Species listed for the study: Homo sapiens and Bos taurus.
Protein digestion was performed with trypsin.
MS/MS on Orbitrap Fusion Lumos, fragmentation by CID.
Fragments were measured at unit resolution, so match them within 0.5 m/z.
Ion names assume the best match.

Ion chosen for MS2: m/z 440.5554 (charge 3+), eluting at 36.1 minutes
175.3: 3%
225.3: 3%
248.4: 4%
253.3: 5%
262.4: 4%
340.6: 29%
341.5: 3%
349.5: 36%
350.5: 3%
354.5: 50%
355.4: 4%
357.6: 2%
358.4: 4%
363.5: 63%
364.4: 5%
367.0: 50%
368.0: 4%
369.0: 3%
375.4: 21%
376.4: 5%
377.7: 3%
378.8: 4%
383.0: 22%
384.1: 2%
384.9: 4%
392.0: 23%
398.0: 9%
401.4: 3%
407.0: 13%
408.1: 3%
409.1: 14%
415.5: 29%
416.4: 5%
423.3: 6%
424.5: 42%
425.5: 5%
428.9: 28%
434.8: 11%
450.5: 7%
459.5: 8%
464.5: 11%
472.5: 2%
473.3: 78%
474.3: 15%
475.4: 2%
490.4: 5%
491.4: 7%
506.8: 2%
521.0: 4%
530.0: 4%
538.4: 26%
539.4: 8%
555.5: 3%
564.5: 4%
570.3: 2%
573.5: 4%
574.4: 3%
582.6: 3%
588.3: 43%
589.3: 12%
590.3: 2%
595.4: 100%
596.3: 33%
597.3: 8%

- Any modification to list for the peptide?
  Yes, this peptide has a TMT 6/10/11-plex tag on the N-terminus.

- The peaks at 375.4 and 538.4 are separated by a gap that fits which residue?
  The residue mass of tyrosine (Y) is 163.1, which matches the gap of 163.0.

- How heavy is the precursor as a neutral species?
  The expression (m/z − 1.00728) × 3 evaluates to 1318.644 Da.

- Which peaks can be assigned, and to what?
  375.4: y3+, 538.4: y4+, 595.4: y5+, 367.0: y6++, 424.5: y7++, 588.3: b3+, 363.5: b4++, 392.0: b5++, 464.5: b6-H2O++, 473.3: b2+ or b6++, 434.8: precursor-H2O+++, 376.4: y3+ isotope, 539.4: y4+ isotope, 589.3: b3+ isotope, 596.3: y5+ isotope

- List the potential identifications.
  [TMT6plex]-QDDHGYISR
Confidence in the match: 0.99

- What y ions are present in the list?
  y3, y4, y5, y6 and y7.